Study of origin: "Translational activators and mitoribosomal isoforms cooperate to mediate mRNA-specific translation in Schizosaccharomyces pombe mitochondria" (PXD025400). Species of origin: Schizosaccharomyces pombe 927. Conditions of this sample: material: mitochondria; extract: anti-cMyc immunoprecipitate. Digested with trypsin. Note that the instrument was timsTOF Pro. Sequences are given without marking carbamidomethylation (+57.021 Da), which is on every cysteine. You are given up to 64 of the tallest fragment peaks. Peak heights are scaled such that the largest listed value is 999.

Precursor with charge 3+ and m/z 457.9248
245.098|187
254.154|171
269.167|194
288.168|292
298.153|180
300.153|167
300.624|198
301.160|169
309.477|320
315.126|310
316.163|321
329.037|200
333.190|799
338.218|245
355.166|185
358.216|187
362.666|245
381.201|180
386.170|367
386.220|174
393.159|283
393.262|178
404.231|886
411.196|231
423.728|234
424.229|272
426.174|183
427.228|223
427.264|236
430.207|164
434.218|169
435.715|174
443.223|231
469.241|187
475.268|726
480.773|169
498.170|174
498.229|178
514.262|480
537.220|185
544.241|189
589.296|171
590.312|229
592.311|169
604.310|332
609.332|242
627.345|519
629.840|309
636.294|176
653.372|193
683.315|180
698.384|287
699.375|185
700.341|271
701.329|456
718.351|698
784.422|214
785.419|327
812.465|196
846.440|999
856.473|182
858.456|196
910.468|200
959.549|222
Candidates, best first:
  LDIALKNEAAWK [0.99]
Formula: C63H102N16O18
Calculated monoisotopic mass: 1370.7558 Da
Cleavages seen: 8 of 11
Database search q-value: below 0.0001
Protein: Protein lsd90 (lsd90, A9ZLL8)
Protein positions: 278-289
Protein's organism: Schizosaccharomyces pombe
Neutral mass: 1370.753 Da
Fragment matches: 316.163 [y2-NH3], 333.190 [y2], 386.170 [int. NEAA], 386.220 [y3-H2O], 404.231 [y3], 423.728 [y7(2+)], 427.264 [int. ALKN], 443.223 [int. KNEA], 475.268 [y4], 604.310 [y5], 629.840 [y11(2+)], 700.341 [y6-H2O], 701.329 [y6-NH3], 718.351 [y6], 846.440 [y7], 959.549 [y8]